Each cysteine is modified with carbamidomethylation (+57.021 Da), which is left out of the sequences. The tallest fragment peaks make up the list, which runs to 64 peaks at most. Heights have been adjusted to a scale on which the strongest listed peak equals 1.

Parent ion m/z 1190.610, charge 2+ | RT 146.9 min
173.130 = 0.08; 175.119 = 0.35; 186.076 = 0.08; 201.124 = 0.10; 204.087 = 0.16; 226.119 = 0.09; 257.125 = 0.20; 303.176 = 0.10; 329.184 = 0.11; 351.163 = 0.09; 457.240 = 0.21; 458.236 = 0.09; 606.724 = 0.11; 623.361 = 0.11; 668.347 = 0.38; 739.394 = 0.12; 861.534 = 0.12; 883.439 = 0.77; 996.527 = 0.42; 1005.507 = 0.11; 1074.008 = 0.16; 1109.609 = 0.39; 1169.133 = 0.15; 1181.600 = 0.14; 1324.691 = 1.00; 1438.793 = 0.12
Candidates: {"SLQQLAEER(cit)SQLLGSAHEVQR": 0.45, "SLQQLAEERSQ(deam)LLGSAHEVQR": 0.30, "SLQQLAEERSQLLGSAHEVQR as its M+1 isotope": 0.25}
Protein: Spectrin alpha chain, non-erythrocytic 1 (SPTAN1, Q13813)
Matched peaks for the leading candidate:
y12: 1324.691
y8: 883.439
y9: 996.527
y10: 1109.609
y5: 668.347
y1: 175.119
b4: 457.240
int(QQ): 257.125
precursor-H2O++: 1181.600
y6: 739.394
b6-H2O: 623.361
b3: 329.184
y2: 303.176
b2: 201.124
a2: 173.130

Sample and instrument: Sample species: Homo sapiens. The digesting enzyme was trypsin. Fragmented by HCD.